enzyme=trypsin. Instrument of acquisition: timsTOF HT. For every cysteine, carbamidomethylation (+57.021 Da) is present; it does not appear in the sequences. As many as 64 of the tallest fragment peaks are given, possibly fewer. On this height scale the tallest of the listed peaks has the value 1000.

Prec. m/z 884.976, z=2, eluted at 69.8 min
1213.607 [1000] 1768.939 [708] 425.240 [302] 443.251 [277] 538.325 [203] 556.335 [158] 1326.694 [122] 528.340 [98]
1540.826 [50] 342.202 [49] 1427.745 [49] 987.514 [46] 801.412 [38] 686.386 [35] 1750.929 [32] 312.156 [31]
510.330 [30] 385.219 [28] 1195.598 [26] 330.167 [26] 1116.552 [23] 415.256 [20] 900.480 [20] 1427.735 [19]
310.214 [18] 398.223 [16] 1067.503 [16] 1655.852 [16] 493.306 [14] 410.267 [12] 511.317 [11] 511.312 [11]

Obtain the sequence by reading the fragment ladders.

The precursor m/z of 884.976 at charge 2+ translates to a neutral mass of 1767.937 Da.

y series, C-terminal end first, starting from the mass of water plus a proton (19.018):
y? 385.219: +366.201 = unidentified residues
y? 686.386: +301.167 = unidentified residues
y? 801.412: +115.026 = D
y? 900.480: +99.068 = V
y? 987.514: +87.034 = S
y? 1116.552: +129.038 = E
y? 1213.607: +97.055 = P
y? 1326.694: +113.087 = L/I
y? 1427.735: +101.041 = T
y? 1540.826: +113.091 = L/I
y? 1655.852: +115.026 = D
From the last y ion up to MH+: 113.09 = L/I

b series (read from the N-terminus; start 1.007, a proton):
b? 342.202: +341.195 = unidentified residues
b? 443.251: +101.049 = T
b? 556.335: +113.084 = L/I

Result: LDLTLPESVD[301.167][366.201], incomplete where a mass is shown. Read L as L or I.

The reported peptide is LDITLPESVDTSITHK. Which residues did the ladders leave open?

301.167 = TSI (calculated 301.164)
366.201 = THK (calculated 366.202)
Its calculated mass is 1767.925 Da, and the precursor gives 1767.937.

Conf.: very strong
Peak assignments: 1213.61 = y11, 1768.94 = precursor, 425.24 = b4-H2O, 443.25 = b4, 538.33 = b5-H2O, 556.34 = b5, 1326.69 = y12, 528.34 = a5, 1540.83 = y14, 342.20 = b3, 987.51 = y9, 801.41 = y7, 686.39 = y6, 312.16 = int. DIT-H2O, 385.22 = y3, 1195.60 = y11-H2O, 330.17 = int. DIT, 1116.55 = y10, 415.26 = a4, 900.48 = y8, 1427.74 = y13, 1655.85 = y15